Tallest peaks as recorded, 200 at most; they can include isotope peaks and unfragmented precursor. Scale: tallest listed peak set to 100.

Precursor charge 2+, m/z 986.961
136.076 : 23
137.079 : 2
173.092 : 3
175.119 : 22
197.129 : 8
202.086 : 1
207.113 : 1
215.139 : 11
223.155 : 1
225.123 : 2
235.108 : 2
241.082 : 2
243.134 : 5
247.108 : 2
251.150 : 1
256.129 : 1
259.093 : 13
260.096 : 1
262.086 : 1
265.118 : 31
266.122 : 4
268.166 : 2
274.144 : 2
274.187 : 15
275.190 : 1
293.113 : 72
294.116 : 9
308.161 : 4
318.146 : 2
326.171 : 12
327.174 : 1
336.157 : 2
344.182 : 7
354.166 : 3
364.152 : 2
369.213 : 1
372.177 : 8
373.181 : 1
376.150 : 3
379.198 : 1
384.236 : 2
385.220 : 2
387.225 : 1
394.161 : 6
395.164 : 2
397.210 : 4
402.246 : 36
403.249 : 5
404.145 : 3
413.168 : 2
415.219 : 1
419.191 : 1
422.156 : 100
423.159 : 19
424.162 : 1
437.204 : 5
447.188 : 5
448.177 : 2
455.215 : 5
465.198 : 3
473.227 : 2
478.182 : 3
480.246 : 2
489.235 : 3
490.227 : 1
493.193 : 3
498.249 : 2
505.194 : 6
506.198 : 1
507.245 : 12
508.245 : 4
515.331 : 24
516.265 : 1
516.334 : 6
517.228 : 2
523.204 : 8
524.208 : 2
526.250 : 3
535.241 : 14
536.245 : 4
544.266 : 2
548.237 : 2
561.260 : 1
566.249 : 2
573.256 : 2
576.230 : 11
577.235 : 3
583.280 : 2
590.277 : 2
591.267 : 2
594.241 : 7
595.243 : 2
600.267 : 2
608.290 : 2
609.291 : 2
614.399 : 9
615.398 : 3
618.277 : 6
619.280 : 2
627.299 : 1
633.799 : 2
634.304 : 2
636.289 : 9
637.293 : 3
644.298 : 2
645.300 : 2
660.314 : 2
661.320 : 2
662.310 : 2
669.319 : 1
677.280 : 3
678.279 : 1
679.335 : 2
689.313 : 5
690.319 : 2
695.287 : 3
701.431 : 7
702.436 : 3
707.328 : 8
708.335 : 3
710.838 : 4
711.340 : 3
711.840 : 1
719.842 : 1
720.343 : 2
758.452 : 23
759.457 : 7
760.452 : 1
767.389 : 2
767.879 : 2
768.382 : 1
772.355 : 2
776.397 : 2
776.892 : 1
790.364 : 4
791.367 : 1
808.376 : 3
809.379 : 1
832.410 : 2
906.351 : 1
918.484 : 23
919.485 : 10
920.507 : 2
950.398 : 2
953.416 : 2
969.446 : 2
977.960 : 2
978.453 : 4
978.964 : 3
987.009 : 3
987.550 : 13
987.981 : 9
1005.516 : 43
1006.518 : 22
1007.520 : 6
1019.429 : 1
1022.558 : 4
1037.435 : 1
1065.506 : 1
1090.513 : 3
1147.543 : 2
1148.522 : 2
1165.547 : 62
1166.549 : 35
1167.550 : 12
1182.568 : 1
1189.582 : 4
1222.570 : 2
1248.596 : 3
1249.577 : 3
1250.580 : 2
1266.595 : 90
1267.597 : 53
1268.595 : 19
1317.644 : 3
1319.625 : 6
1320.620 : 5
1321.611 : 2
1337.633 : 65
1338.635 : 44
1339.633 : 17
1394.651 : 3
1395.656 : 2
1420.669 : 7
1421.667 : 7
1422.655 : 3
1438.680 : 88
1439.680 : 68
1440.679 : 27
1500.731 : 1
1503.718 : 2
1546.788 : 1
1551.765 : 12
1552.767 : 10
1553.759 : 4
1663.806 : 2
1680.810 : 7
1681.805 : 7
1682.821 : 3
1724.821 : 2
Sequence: YEEITATC[Carbamidomethyl]SC[Carbamidomethyl]GSVIQVR (0.99)
Mods: carbamidomethylation on C8 and carbamidomethylation on C10
Elemental formula: C81H133N23O30S2
Calculated mass: 1971.9030 Da
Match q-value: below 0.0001
Taxon: Photorhabdus laumondii
Neutral mass: 1971.907 Da
Residues the ladder does not order: Y1-E2
Ions assigned: {"136.076": "imm. Y", "137.079": "imm. Y iso1", "173.092": "internal TA", "175.119": "y1", "197.129": "internal IT-H2O", "215.139": "internal IT", "225.123": "internal EI-H2O", "241.082": "internal EE-H2O", "243.134": "internal EI", "256.129": "internal TAT-H2O", "259.093": "internal EE", "260.096": "internal EE iso1", "262.086": "internal TC[Carbamidomethyl]", "265.118": "a2", "266.122": "a2 iso1", "274.144": "internal TAT", "274.187": "y2", "275.190": "y2 iso1", "293.113": "b2", "294.116": "b2 iso1", "326.171": "internal EIT-H2O", "327.174": "internal EIT-H2O iso1", "344.182": "internal EIT", "354.166": "internal EEI-H2O", "372.177": "internal EEI", "373.181": "internal EEI iso1", "384.236": "y3-H2O", "385.220": "y3-NH3", "387.225": "internal ITAT", "394.161": "a3", "395.164": "a3 iso1", "402.246": "y3", "403.249": "y3 iso1", "404.145": "b3-H2O", "415.219": "internal EITA", "422.156": "b3", "423.159": "b3 iso1", "424.162": "b3 iso2", "473.227": "internal EEIT", "507.245": "a4", "508.245": "a4 iso1", "515.331": "y4", "516.334": "y4 iso1", "517.228": "b4-H2O", "535.241": "b4", "536.245": "b4 iso1", "583.280": "y10(2+)", "608.290": "a5", "609.291": "a5 iso1", "614.399": "y5", "615.398": "y5 iso1", "618.277": "b5-H2O", "619.280": "b5-H2O iso1", "633.799": "y11(2+)", "634.304": "y11(2+) iso1", "636.289": "b5", "637.293": "b5 iso1", "660.314": "y12-H2O(2+)", "669.319": "y12(2+)", "679.335": "a6", "689.313": "b6-H2O", "690.319": "b6-H2O iso1", "701.431": "y6", "702.436": "y6 iso1", "707.328": "b6", "708.335": "b6 iso1", "710.838": "y13-H2O(2+)", "711.340": "y13-H2O(2+) iso1", "711.840": "y13-H2O(2+) iso2", "719.842": "y13(2+)", "720.343": "y13(2+) iso1", "758.452": "y7", "759.457": "y7 iso1", "760.452": "y7 iso2", "767.879": "y14-NH3(2+)", "768.382": "y14-NH3(2+) iso1", "790.364": "b7-H2O", "791.367": "b7-H2O iso1", "808.376": "b7", "809.379": "b7 iso1", "918.484": "y8", "919.485": "y8 iso1", "950.398": "b8-H2O", "977.960": "prec-H2O(2+)", "978.453": "prec-NH3(2+)", "978.964": "prec-NH3(2+) iso1", "1005.516": "y9", "1006.518": "y9 iso1", "1007.520": "y9 iso2", "1037.435": "b9-H2O", "1147.543": "y10-H2O", "1148.522": "y10-NH3", "1165.547": "y10", "1166.549": "y10 iso1", "1167.550": "y10 iso2", "1249.577": "y11-NH3", "1250.580": "y11-NH3 iso1", "1266.595": "y11", "1267.597": "y11 iso1", "1268.595": "y11 iso2", "1319.625": "y12-H2O", "1320.620": "y12-H2O iso1", "1321.611": "y12-H2O iso2", "1337.633": "y12", "1338.635": "y12 iso1", "1339.633": "y12 iso2", "1420.669": "y13-H2O", "1421.667": "y13-H2O iso1", "1422.655": "y13-H2O iso2", "1438.680": "y13", "1439.680": "y13 iso1", "1440.679": "y13 iso2", "1551.765": "y14", "1552.767": "y14 iso1", "1553.759": "y14 iso2", "1680.810": "y15", "1681.805": "y15 iso1", "1682.821": "y15 iso2"}

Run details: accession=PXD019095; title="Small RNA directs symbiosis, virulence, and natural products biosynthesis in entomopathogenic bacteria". The sample material stems from Photorhabdus laumondii. Enzyme used for proteolysis: trypsin. The peptides were measured on Q Exactive.